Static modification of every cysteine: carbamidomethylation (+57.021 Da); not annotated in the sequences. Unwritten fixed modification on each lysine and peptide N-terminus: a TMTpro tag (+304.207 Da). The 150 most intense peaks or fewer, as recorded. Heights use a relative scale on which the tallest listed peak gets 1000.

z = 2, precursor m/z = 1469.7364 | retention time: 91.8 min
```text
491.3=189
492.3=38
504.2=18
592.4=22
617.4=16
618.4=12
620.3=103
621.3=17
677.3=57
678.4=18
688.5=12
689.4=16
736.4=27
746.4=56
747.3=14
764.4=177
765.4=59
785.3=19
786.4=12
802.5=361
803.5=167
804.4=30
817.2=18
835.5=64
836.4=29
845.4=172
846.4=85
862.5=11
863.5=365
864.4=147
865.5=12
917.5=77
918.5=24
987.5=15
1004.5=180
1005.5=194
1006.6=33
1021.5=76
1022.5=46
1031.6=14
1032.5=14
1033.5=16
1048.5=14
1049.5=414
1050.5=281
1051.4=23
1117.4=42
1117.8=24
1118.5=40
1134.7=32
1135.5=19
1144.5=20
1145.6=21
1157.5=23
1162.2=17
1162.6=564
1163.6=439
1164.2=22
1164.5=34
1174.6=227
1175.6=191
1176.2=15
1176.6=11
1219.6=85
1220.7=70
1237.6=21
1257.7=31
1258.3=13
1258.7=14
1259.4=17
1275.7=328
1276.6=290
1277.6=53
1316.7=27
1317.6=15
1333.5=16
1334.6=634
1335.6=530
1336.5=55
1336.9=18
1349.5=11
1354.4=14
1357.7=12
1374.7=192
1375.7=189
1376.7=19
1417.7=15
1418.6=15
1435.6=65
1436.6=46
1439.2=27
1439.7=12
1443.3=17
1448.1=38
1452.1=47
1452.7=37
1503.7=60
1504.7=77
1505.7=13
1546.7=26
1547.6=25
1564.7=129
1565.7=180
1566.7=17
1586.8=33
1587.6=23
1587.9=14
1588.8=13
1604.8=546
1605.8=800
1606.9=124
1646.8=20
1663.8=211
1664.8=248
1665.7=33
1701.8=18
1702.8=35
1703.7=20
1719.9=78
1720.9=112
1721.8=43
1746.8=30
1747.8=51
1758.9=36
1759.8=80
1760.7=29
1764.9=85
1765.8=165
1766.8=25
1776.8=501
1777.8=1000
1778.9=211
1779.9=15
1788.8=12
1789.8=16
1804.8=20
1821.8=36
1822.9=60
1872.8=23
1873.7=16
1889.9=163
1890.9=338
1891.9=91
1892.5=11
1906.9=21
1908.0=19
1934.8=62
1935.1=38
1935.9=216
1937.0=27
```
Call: ADEGSVWIGDTEVTGLSDNALTDLR
Chance of being right: 99%
PTMs: only the fixed ones
Precursor error: +1.8 ppm
Matched intensity: 66%
Cleavages seen: 17 of 24
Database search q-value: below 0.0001
Protein match: Methionine ABC transporter ATP-binding protein (KY5_0644, A0A291Q248)
Taxon: Streptomyces formicae
Precursor neutral mass: 2937.458 Da
Labelled peaks: y7 (802.5), y8 (917.5), y9 (1004.5), y10 (1117.4), y11 (1174.6), y12 (1275.7), y13 (1374.7), y14 (1503.7), y15 (1604.8), y16 (1719.9), y17 (1776.8), y18 (1889.9), b2 (491.3), b3 (620.3), b4 (677.3), b5 (764.4), b6 (863.5), b7 (1049.5), b8 (1162.6), b9 (1219.6), b10 (1334.6), b11 (1435.6), b12 (1564.7), b13 (1663.8), b14 (1764.9), b15 (1821.8), b16 (1935.1), y11-NH3 (1157.5), y12-H2O (1257.7), y15-H2O (1586.8), y16-NH3 (1702.8), y17-H2O (1758.9), y17-NH3 (1759.8), y18-NH3 (1872.8), b5-H2O (746.4), b6-H2O (845.4), b10-H2O (1316.7), b12-H2O (1546.7), b14-H2O (1746.8), a3 (592.4), a5 (736.4), a6 (835.5), a7 (1021.5), a8 (1134.7), b2 isotope (492.3), b3 isotope (621.3), b4 isotope (678.4), b5-H2O isotope (747.3), b5 isotope (765.4), y7 isotope (803.5), b6-H2O isotope (846.4), b6 isotope (864.4), y8 isotope (918.5), b7 isotope (1050.5), b8 isotope (1163.6), y11 isotope (1175.6), b9 isotope (1220.7), y12 isotope (1276.6), b10-H2O isotope (1317.6), b10 isotope (1335.6), y13 isotope (1375.7), b11 isotope (1436.6), b12-H2O isotope (1547.6), y15-H2O isotope (1587.6), b13 isotope (1664.8), y16-NH3 isotope (1703.7), y17-NH3 isotope (1760.7), y18-NH3 isotope (1873.7)

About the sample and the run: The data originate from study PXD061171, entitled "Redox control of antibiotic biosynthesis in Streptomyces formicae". The sample comes from Streptomyces formicae. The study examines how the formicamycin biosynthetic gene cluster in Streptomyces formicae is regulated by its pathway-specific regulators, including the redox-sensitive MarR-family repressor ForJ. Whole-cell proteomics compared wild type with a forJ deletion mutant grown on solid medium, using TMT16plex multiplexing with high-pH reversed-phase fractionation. Recorded for this sample: material: whole-cell biomass; medium: SFM agar; time: 5 days growth. Proteolytic enzyme: trypsin. MS instrument: Orbitrap Eclipse | fragmentation: CID. Expect fragment mass errors of up to 0.5 m/z.